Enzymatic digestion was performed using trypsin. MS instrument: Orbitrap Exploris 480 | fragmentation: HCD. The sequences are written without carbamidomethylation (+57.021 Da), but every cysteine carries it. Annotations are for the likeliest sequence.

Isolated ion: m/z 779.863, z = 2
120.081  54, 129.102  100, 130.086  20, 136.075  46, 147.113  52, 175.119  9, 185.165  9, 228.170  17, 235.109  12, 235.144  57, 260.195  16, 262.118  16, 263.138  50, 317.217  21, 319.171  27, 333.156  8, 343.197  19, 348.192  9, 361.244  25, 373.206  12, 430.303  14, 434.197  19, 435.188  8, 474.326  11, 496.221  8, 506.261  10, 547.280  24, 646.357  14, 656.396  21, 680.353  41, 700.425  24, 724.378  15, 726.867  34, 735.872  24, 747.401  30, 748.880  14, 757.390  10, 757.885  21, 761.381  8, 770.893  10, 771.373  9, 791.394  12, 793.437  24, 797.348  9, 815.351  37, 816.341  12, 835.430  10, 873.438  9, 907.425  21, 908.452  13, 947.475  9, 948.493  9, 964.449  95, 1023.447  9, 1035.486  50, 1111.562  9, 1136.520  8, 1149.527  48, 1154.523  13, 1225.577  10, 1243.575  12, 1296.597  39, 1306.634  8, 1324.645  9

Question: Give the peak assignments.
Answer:
175.119 → y1 +R
319.171 → y3 +SG
434.197 → y4 +D
547.280 → y5 +L
646.357 → y6 +V
747.401 → y7 +T
907.425 → y8 +C
964.449 → y9 +G
1035.486 → y10 +A
1149.527 → y11 +N
1296.597 → y12 +F
263.138 → b2 +VY
235.144 → a2
262.118 → internal FN
333.156 → internal FNA
496.221 → internal YFNA
120.081 → imm. F
136.075 → imm. Y

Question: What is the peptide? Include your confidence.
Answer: VYFNAGCTVLDSGR (fairly confident, 90%)